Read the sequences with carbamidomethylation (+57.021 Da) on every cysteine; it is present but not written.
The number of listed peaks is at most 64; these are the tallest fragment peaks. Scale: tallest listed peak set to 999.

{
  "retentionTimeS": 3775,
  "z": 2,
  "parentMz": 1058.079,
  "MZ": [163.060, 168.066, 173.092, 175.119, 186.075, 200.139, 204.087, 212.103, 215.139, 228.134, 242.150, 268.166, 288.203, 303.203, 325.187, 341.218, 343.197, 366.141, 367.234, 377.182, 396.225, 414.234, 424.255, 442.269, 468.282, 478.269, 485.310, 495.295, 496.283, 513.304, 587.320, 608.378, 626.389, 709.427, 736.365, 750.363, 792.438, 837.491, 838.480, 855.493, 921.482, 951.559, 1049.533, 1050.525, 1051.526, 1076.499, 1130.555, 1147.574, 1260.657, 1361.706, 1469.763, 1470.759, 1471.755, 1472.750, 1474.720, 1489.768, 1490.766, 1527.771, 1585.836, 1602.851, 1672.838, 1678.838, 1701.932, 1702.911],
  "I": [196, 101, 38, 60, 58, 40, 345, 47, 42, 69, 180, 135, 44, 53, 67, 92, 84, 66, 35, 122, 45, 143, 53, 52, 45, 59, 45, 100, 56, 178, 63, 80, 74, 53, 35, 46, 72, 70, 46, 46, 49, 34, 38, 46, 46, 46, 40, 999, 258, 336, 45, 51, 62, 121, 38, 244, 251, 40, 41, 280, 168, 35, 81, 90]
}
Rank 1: ATLQVLQTLPEENYQVLR, 0.99
Mods: none
Formula: C94H155N25O30
Theoretical neutral mass: 2114.1372 Da
Matched intensity: 70%
Backbone bonds with an ion: 12 of 17
Organism: Homo sapiens
Annotation: 173.092 (b2), 175.119 (y1), 200.139 (QV-CO internal), 215.139 (TL internal), 228.134 (QV internal), 242.150 (LQ internal), 268.166 (b3-H2O), 288.203 (y2), 325.187 (TLQ-H2O internal), 341.218 (LQV internal), 343.197 (TLQ internal), 396.225 (b4-H2O), 414.234 (b4), 442.269 (TLQV internal), 485.310 (a5), 495.295 (b5-H2O), 496.283 (b5-NH3), 513.304 (b5), 608.378 (b6-H2O), 626.389 (b6), 792.438 (y6), 837.491 (b8-H2O), 855.493 (b8), 921.482 (y7), 951.559 (b9-NH3), 1050.525 (y8), 1051.526 (y8 isotope), 1130.555 (y9-NH3), 1147.574 (y9), 1260.657 (y10), 1361.706 (y11), 1471.755 (y12-H2O), 1472.750 (y12-NH3), 1489.768 (y12), 1490.766 (y12 isotope), 1585.836 (y13-NH3), 1602.851 (y13), 1701.932 (y14)

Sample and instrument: organism=Homo sapiens. Sample conditions: strain: HCA2-hTert; material: primary fibroblasts; genotype: ATG5 knockout; treatment: heavy SILAC labeling (13C6 Arg, 13C6 Lys); time: 4 days of labeling; medium: SILAC MEM with 15% dialyzed FBS; setting: confluent quiescent culture; fraction: 5. For these spectra the fragmentation method was HCD.